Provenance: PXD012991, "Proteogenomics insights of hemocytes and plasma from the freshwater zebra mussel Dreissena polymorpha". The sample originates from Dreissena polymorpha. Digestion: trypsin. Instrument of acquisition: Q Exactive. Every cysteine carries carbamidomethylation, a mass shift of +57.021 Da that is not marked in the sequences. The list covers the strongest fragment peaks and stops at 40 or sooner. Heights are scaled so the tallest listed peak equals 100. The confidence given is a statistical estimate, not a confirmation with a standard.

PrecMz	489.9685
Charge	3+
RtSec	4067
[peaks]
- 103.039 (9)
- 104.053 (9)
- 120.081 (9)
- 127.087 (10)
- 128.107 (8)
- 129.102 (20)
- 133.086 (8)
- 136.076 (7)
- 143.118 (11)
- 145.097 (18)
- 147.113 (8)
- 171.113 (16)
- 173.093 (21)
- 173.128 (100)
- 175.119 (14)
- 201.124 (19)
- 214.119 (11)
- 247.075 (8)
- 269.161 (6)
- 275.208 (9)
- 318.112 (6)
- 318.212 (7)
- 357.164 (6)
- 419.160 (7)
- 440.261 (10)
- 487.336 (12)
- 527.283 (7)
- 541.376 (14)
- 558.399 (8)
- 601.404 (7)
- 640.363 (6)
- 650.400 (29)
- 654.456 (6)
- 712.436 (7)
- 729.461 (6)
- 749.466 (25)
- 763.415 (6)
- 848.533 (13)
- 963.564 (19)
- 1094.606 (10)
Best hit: VAISPTAVQALVK[Carbamyl]K (0.40); something else (0.60)
What each peak is: y1 = 147.113, y2 = 318.212, y5 = 601.404, y6 = 729.461, b2 = 171.113, b7 = 640.363, y1-H2O = 129.102, y6-NH3 = 712.436, a2 = 143.118